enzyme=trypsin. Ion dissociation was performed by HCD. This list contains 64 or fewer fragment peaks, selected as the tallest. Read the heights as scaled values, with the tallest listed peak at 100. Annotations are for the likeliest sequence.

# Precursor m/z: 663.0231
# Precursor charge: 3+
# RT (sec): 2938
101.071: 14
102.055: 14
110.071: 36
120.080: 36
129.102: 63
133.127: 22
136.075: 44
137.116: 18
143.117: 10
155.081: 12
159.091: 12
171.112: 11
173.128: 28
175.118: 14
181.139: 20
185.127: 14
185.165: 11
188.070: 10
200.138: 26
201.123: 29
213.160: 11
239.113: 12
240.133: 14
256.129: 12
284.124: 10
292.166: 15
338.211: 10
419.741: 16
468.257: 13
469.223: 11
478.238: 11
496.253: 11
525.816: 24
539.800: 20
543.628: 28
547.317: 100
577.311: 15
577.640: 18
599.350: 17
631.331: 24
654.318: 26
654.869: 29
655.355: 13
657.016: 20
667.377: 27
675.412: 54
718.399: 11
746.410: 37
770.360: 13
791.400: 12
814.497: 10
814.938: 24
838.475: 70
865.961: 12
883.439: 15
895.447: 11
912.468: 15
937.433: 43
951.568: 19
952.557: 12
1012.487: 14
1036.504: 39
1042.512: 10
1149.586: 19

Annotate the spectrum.
y1+	175.118
y5+	547.317
y6+	675.412
y6++	338.211
y7+	838.475
y7++	419.741
y8+	951.568
y9++	525.816
y12++	667.377
y14++	746.410
y15++	814.938
y16+++	577.311
b5+	496.253
b7+	654.318
b10+	937.433
b10++	469.223
b11+	1036.504
b12+	1149.586
b3-H2O+	240.133
b5-H2O+	478.238
b16-NH3++	791.400
a5+	468.257
precursor-H2O+++	657.016
int(SI-CO)	173.128
int(VL-CO)	185.165
int(SI)	201.123
int(VL)	213.160
int(TH)	239.113
int(GTP)	256.129
int(PAD)	284.124
int(YK)	292.166
Imm-H	110.071
Imm-Y	136.075

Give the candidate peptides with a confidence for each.
#1 GSITHGTPADVLYKGTITR 99%